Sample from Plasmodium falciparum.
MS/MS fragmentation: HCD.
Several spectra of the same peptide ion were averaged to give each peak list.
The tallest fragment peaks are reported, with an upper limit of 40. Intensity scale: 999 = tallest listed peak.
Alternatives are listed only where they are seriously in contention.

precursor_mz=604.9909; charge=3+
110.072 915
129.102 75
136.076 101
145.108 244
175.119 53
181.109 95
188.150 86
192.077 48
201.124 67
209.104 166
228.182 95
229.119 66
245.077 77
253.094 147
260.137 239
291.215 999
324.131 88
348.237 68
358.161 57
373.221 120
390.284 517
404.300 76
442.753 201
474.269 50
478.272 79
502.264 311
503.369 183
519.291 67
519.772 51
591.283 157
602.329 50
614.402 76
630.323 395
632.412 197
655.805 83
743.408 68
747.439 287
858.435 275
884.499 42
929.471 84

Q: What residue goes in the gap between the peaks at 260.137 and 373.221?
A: Here the gap is 113.084, a match for leucine or isoleucine (L/I) with its residue mass of 113.084.

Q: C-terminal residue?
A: Lysine, written K.

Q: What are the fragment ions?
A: y1 (291.215), y2 (390.284), y3 (503.369), y4 (632.412), y5 (747.439), y6 (884.499), y6++ (442.753), y7++ (478.272), b1 (260.137), b2 (373.221), b3 (502.264), b4 (630.323), b5 (743.408), b6 (858.435), b7 (929.471), b9++ (591.283), b10++ (655.805), y4-H2O (614.402), a3 (474.269), a4 (602.329), internal AH-CO (181.109), internal ID-CO (201.124), internal AH (209.104), internal ID (229.119), internal DE (245.077), internal HD (253.094), internal DAH (324.131), internal DEI (358.161), immonium H (110.072), cleaved tag (145.108)

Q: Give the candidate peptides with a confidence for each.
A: [iTRAQ4plex]-DLEQIDAHDEIVK[iTRAQ4plex] (secure)

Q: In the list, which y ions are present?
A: y1, y2, y3, y4, y5, y6 and y7.

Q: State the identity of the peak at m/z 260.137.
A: m/z 260.137 is b1: the first residue (D), charge 1+.